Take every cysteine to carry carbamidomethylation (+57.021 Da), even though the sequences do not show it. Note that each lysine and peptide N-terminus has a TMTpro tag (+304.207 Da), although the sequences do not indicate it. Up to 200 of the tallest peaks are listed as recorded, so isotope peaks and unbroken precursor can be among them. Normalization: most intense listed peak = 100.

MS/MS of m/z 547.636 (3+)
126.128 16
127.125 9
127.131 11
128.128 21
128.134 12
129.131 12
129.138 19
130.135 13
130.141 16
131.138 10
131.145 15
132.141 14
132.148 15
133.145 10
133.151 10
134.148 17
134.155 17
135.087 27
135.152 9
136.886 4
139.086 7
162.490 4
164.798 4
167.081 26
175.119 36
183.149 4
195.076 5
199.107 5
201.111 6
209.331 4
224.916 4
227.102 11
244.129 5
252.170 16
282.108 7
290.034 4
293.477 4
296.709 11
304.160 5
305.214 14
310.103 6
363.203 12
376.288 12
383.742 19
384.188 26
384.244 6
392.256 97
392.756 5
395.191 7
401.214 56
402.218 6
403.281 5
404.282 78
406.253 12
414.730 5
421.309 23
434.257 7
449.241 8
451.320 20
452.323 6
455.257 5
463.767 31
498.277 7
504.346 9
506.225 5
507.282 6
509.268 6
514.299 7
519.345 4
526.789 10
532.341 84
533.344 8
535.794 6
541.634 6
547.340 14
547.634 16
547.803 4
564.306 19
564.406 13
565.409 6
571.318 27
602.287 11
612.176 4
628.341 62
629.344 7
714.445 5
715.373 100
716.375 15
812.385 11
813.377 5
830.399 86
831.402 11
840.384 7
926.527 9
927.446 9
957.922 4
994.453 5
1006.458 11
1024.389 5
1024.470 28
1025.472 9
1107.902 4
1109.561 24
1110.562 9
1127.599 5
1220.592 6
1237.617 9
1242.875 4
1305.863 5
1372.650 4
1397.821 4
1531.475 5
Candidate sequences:
#1 VQIS(-h2o)PDSGGLPER: 0.90
Modified residues: dehydration on S4 | Molecular formula: C65[13C]7H118N18[15N]2O23 | Calculated mass: 1639.8854 Da | Intensity explained: 65% | Backbone bonds with an ion: 11 of 12 | From protein: Far upstream element-binding protein 2 (KHSRP, Q92945) | Residues: 178-190 | Organism: Homo sapiens | Observed mass: 1639.886 Da
What each peak is:
  126.128 reporter
  127.125 reporter
  127.131 reporter
  128.128 reporter
  128.134 reporter
  129.131 reporter
  129.138 reporter
  130.135 reporter
  130.141 reporter
  131.138 reporter
  131.145 reporter
  132.141 reporter
  132.148 reporter
  133.145 reporter
  133.151 reporter
  134.148 reporter
  134.155 reporter
  135.152 reporter
  139.086 int. S(-h2o)P-28
  167.081 int. S(-h2o)P
  175.119 y1
  199.107 int. PE-28
  201.111 y3^2+
  227.102 int. PE
  282.108 int. S(-h2o)PD
  304.160 y2
  305.214 tag ion
  376.288 a1
  384.188 y3-17
  395.191 int. IS(-h2o)PD
  401.214 y3
  402.218 y3 isotope
  404.282 b1
  504.346 a2
  514.299 y4
  532.341 b2
  533.344 b2 isotope
  541.634 parent-18^3+
  547.634 parent^3+
  571.318 y5
  628.341 y6
  629.344 y6 isotope
  714.445 b4
  715.373 y7
  716.375 y7 isotope
  812.385 y8-18
  813.377 y8-17
  830.399 y8
  831.402 y8 isotope
  926.527 b6
  927.446 y9
  1109.561 y11
  1110.562 y11 isotope
  1127.599 b9
  1220.592 y12-17
  1237.617 y12

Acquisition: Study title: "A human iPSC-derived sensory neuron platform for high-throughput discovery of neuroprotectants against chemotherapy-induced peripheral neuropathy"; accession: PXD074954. Sample organism: Homo sapiens. Cleavage enzyme: trypsin. The spectra come from Orbitrap Ascend, and fragmentation was by HCD.